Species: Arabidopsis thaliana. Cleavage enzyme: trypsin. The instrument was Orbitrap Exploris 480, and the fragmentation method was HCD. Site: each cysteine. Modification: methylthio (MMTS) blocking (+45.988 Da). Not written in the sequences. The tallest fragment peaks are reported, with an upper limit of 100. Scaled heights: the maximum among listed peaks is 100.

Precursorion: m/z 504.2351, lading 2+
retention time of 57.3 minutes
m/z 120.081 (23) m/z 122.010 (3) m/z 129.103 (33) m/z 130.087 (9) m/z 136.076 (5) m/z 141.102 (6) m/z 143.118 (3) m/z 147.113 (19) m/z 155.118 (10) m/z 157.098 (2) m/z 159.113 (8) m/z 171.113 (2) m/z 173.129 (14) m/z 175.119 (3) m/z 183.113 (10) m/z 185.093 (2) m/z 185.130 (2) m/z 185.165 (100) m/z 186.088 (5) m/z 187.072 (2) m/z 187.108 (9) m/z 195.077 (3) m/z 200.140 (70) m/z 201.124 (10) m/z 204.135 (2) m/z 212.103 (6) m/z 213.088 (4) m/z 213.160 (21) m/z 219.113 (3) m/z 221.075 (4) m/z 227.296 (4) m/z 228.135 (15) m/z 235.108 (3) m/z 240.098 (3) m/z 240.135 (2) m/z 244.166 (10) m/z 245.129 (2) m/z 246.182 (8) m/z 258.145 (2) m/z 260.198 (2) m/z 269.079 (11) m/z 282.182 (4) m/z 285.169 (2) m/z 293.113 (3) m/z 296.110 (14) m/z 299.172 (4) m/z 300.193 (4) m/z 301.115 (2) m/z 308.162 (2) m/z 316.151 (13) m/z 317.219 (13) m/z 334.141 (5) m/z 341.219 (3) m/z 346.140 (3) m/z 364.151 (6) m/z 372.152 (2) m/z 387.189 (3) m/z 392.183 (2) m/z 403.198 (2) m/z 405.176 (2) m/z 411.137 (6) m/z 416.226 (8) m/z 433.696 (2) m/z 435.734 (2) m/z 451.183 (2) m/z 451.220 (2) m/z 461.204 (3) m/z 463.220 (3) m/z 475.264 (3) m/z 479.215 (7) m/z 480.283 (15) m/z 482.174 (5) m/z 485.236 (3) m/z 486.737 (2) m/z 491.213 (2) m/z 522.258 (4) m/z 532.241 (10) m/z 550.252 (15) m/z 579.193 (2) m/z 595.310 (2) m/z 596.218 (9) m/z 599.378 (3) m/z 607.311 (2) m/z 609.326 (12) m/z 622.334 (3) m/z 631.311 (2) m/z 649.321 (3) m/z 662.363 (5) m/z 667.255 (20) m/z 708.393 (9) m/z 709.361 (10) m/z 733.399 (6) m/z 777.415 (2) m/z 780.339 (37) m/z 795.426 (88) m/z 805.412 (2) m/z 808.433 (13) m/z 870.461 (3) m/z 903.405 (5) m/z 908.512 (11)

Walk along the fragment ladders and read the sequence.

With a charge of 2+, the precursor at m/z 504.2351 amounts to 1006.456 Da as a neutral molecule.

y ladder, starting at 19.018 for water plus a proton, read from the C-terminus:
y1 147.113: +128.095 = K
y2 296.110: +148.997 = C(+45.99)
y3 411.137: +115.027 = D
y4 482.174: +71.037 = A
y5 596.218: +114.044 = N
y6 667.255: +71.037 = A
y7 780.339: +113.084 = L/I
Delta (MH+ - last y): 227.12 = possibly A + R, or L/I + N, or Q + V

b ladder (N-terminus first), start = proton (1.007):
b2 228.135: +227.128 = possibly A + R, or L/I + N, or Q + V
b3 341.219: +113.084 = L/I

Putting the steps together: {227.128}LANADCK. This is not a full sequence. L = Leu or Ile.

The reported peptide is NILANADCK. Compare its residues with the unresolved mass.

The gap of 227.128 is NI, calculated 227.127.
Total: 1006.458 Da calculated, 1006.456 Da from the precursor.

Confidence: 0.99
Labelled peaks:
m/z 129.103: y1-H2O
m/z 130.087: y1-NH3
m/z 147.113: y1
m/z 200.140: a2
m/z 228.135: b2
m/z 296.110: y2
m/z 299.172: internal LAN
m/z 301.115: internal NAD
m/z 341.219: b3
m/z 372.152: internal ANAD
m/z 411.137: y3
m/z 482.174: y4
m/z 579.193: y5-NH3
m/z 596.218: y5
m/z 667.255: y6
m/z 780.339: y7